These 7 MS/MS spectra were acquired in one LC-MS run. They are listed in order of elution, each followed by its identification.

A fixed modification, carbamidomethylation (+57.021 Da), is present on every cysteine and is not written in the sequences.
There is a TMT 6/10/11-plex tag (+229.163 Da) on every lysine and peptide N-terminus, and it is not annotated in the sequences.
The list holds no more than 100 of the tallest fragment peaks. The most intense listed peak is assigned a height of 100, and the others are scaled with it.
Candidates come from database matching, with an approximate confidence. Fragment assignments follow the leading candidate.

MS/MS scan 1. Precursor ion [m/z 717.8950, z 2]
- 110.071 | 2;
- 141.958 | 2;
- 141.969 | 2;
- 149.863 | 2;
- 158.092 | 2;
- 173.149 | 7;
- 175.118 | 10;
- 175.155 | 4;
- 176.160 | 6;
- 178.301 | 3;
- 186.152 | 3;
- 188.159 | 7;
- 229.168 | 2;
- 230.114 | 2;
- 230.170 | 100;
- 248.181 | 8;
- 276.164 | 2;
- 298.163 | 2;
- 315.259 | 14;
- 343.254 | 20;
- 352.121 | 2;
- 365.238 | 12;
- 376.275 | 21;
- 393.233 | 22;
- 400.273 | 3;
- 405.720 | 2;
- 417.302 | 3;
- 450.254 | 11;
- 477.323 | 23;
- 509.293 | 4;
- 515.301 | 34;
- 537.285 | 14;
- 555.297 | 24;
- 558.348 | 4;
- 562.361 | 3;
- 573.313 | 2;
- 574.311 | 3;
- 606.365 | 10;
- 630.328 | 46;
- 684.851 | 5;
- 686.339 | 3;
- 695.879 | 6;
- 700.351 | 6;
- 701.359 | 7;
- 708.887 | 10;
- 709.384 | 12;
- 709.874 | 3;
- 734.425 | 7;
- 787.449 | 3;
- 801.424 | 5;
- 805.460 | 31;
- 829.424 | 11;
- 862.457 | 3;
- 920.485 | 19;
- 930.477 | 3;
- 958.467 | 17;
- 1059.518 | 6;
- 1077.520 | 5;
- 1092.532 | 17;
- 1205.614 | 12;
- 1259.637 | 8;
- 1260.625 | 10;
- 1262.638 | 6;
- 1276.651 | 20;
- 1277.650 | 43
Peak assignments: y1 at 376.275; y2 at 477.323; y3 at 606.365; y4 at 734.425; y5 at 805.460; y6 at 920.485; y8 at 1092.532; b1 at 343.254; b2 at 400.273; b3 at 515.301; b4 at 630.328; b5 at 701.359; b6 at 829.424; b7 at 958.467; b8 at 1059.518; y5-H2O at 787.449; a1 at 315.259; a6 at 801.424; a7 at 930.477; precursor-H2O++ at 708.887; precursor-NH3++ at 709.384; intact tag at 230.170
Best candidate: LGDDAQETK
Match confidence: 99%

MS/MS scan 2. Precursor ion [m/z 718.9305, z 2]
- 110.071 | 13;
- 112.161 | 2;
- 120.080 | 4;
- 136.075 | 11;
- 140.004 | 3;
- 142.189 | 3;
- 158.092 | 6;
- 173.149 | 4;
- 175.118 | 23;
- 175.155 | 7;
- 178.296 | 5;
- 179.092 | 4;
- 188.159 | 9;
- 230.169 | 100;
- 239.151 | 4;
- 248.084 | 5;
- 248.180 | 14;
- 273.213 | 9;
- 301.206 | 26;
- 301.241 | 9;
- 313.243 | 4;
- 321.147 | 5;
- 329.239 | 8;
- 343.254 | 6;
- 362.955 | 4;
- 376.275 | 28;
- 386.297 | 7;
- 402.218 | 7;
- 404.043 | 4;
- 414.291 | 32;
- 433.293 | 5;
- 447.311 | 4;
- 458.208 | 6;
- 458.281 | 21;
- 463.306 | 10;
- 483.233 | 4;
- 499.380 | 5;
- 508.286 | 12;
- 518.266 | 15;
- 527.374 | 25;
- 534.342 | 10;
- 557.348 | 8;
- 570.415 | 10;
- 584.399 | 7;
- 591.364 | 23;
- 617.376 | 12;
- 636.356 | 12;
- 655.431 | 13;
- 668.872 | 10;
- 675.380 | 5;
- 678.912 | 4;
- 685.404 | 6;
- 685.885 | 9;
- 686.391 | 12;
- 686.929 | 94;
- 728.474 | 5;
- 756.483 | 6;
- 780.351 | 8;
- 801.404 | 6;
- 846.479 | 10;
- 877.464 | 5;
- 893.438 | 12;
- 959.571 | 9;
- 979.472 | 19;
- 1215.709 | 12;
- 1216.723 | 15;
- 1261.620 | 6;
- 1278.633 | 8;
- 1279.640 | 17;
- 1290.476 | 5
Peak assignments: y1 at 376.275; y2 at 463.306; y3 at 534.342; b1 at 301.206; b2 at 414.291; b3 at 527.374; b4 at 655.431; b5 at 756.483; y4-CH4SO at 617.376; y7-CH4SO at 959.571; a1 at 273.213; a2 at 386.297; a3 at 499.380; precursor-CH4SO++ at 686.929; intact tag at 230.169
Best candidate: ALLQTM[Oxidation]ASK
Match confidence: 99%

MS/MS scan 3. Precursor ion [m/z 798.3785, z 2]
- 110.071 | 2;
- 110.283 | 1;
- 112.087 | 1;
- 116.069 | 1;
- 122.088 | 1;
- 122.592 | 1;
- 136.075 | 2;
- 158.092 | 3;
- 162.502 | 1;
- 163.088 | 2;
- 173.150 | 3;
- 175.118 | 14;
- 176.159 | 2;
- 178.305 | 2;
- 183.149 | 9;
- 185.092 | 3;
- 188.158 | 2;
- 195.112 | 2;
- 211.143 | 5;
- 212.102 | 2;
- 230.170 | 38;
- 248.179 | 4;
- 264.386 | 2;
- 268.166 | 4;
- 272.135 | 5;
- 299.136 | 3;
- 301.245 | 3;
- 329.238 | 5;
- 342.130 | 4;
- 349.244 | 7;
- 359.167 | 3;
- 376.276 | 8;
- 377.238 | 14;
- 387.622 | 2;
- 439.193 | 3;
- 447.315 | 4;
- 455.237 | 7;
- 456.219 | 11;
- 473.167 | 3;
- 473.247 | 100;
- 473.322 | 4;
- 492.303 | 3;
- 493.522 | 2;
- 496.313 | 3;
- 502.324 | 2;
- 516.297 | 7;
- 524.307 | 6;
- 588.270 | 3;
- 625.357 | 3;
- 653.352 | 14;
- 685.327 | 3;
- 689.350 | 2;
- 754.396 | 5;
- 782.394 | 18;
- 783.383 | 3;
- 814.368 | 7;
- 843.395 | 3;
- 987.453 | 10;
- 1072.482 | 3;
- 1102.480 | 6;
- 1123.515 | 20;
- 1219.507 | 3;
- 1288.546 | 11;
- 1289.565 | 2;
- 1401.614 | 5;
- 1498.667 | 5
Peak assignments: y1 at 175.118; y4 at 473.247; y5 at 588.270; y6++ at 359.167; y7 at 814.368; y10 at 1219.507; b1 at 377.238; b2 at 524.307; b3 at 653.352; b4 at 782.394; b7 at 1123.515; y1-NH3 at 158.092; y2-NH3 at 272.135; y4-H2O at 455.237; y4-NH3 at 456.219; a1 at 349.244; a2 at 496.313; a3 at 625.357; a4 at 754.396; internal-PS at 185.092; internal-PSN at 299.136; internal-PED at 342.130; Imm-R-NH3 at 112.087; intact tag at 230.170
Best candidate: FFEEPEDPSNR
Match confidence: 99%

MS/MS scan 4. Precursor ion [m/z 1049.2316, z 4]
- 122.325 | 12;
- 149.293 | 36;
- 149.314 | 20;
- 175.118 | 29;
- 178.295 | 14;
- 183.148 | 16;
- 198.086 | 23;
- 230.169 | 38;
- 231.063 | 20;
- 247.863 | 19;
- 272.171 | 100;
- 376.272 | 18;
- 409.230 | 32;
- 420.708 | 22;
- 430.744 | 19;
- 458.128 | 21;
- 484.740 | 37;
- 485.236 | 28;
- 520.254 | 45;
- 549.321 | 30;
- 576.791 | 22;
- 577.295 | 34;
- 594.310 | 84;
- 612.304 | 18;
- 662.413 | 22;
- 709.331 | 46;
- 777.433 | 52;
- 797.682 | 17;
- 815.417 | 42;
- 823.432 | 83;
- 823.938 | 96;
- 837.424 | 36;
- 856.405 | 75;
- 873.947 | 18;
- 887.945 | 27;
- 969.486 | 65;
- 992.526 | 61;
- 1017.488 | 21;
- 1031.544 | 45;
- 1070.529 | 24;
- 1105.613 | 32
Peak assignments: y1 at 175.118; y2 at 272.171; y3 at 409.230; y5 at 594.310; y6 at 709.331; y7 at 856.405; y8 at 969.486; y9 at 1070.529; b3 at 549.321; b4 at 662.413; b5 at 777.433; b7 at 992.526; b8 at 1105.613; internal-DD at 231.063; intact tag at 230.169
Best candidate: YGVLDTNIENM[Oxidation]ELTPLEQDDEDDDNTLFDANHPR
Match confidence: 90%

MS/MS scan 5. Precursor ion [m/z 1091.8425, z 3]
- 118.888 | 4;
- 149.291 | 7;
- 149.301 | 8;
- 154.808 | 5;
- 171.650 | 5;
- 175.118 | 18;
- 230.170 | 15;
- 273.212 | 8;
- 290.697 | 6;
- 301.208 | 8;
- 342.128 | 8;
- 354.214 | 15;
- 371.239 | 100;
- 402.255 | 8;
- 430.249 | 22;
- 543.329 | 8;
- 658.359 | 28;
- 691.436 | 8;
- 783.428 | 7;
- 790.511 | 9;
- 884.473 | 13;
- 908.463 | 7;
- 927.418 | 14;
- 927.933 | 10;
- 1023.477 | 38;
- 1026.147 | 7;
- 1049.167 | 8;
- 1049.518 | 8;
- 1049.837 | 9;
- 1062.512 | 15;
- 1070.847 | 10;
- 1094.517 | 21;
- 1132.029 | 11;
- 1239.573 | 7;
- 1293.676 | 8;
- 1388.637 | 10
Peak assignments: y1 at 175.118; y3 at 371.239; b1 at 301.208; b2 at 430.249; b3 at 543.329; b4 at 658.359; b6 at 908.463; b7 at 1023.477; b8 at 1094.517; b14++ at 927.418; y3-NH3 at 354.214; y7-CH4SO at 783.428; a1 at 273.212; a2 at 402.255; internal-PDE at 342.128; intact tag at 230.170
Best candidate: AEIDYSDAPDEFRDPLM[Oxidation]DTLM[Oxidation]TDPVR
Match confidence: 90%

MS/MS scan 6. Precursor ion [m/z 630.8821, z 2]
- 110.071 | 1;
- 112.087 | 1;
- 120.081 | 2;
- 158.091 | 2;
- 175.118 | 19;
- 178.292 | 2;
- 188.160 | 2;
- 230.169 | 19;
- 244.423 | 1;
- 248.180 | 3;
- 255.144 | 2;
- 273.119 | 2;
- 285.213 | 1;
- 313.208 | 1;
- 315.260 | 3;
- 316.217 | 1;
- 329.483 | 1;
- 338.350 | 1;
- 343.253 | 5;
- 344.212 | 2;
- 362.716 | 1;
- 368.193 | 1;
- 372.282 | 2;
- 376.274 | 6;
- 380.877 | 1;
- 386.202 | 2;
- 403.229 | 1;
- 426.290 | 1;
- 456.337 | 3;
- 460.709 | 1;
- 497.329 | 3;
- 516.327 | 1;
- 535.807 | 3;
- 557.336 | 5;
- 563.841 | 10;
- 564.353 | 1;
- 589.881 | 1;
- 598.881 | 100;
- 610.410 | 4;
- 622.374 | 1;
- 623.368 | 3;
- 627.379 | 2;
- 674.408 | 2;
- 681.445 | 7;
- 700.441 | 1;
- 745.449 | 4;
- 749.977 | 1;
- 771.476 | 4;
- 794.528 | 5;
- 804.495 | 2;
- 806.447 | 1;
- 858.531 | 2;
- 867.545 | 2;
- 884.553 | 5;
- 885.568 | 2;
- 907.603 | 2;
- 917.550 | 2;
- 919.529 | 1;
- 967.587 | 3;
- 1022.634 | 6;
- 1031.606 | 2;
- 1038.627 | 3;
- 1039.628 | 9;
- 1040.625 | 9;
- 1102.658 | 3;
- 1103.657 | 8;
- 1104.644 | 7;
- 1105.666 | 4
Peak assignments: y1 at 175.118; y3 at 403.229; y6 at 700.441; y7 at 771.476; y8 at 884.553; b4 at 674.408; b5 at 745.449; b6 at 858.531; y1-NH3 at 158.091; y2-NH3 at 273.119; y3-NH3 at 386.202; y8-NH3 at 867.545; b2-CH4SO at 426.290; b3-CH4SO at 497.329; b4-CH4SO at 610.410; b5-CH4SO at 681.445; b6-CH4SO at 794.528; precursor-CH4SO++ at 598.881; precursor-NH3++ at 622.374; Imm-R-NH3 at 112.087; intact tag at 230.169
Best candidate: M[Oxidation]LALALLDR
Match confidence: 90%

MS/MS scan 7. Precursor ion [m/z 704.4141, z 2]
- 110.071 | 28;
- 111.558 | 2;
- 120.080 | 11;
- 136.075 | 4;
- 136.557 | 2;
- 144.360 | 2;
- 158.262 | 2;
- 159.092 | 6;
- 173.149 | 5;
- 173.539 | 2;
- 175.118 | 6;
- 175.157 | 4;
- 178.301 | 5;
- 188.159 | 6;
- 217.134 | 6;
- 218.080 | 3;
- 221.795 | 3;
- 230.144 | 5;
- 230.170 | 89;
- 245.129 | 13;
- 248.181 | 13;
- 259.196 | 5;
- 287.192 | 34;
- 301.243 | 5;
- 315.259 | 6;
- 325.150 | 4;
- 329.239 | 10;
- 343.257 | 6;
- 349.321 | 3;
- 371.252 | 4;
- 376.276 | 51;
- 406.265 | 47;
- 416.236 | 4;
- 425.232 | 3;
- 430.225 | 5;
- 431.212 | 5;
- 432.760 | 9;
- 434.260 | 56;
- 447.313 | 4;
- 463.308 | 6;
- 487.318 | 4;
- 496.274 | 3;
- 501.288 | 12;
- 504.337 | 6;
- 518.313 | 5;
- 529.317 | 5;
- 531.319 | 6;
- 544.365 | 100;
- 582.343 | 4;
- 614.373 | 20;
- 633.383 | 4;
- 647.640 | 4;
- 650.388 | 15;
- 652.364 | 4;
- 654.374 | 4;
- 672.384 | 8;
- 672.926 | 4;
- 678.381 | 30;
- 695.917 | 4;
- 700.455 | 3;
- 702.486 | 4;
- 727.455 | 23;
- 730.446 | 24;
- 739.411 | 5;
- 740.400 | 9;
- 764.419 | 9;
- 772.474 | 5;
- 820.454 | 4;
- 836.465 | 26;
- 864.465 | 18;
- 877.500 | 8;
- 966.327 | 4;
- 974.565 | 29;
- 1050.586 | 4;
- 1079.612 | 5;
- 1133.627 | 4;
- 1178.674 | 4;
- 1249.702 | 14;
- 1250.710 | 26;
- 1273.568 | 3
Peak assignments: y1 at 376.276; y2 at 447.313; y3 at 544.365; y4 at 730.446; y6 at 974.565; b1 at 287.192; b2 at 434.260; b4 at 678.381; b5 at 864.465; a1 at 259.196; a2 at 406.265; a4 at 650.388; a5 at 836.465; internal-FP-CO at 217.134; internal-FP at 245.129; Imm-F at 120.080; Imm-W at 159.092; intact tag at 230.170
Best candidate: GFPFWPAK
Match confidence: 99%

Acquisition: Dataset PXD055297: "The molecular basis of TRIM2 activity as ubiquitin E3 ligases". The study's record names Homo sapiens and Mus musculus. Sample conditions: method: TMT isobaric labelling, high pH reversed-phase fractionation, nanoLC-MS/MS DDA; fraction: fraction 7. Protein digestion was performed with trypsin. Fragmentation by HCD.